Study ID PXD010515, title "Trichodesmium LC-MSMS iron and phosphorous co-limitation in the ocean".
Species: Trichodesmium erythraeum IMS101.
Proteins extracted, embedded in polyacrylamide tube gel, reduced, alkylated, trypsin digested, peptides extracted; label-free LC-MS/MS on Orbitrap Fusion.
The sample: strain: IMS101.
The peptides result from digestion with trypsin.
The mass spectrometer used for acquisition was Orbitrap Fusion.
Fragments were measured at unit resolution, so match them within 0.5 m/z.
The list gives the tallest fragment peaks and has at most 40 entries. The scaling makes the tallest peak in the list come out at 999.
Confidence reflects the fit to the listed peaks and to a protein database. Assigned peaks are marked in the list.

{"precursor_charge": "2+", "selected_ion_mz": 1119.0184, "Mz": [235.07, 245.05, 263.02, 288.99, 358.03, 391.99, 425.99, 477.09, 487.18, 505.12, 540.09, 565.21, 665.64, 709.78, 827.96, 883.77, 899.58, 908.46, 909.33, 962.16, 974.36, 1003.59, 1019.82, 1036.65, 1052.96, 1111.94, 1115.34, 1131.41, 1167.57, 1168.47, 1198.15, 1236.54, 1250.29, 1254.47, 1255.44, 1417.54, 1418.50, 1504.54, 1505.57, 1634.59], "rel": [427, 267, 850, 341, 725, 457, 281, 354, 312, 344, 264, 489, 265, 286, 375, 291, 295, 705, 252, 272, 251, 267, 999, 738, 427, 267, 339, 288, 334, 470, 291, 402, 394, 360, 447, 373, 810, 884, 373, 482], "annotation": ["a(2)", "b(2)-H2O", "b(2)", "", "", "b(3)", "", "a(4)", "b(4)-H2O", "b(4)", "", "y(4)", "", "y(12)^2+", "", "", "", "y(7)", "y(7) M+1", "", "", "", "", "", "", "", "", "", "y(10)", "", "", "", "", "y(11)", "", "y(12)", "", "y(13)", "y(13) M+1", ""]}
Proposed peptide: FDELVESYSGSDLTEYNLR
Confidence in the match: confident
Molecular formula: C98H145N23O37 | Calculated monoisotopic mass: 2236.0172 Da | Backbone bonds with an ion: 9 of 18 | Protein: NAD(P)H-quinone oxidoreductase subunit M (ndhM, Q110L9)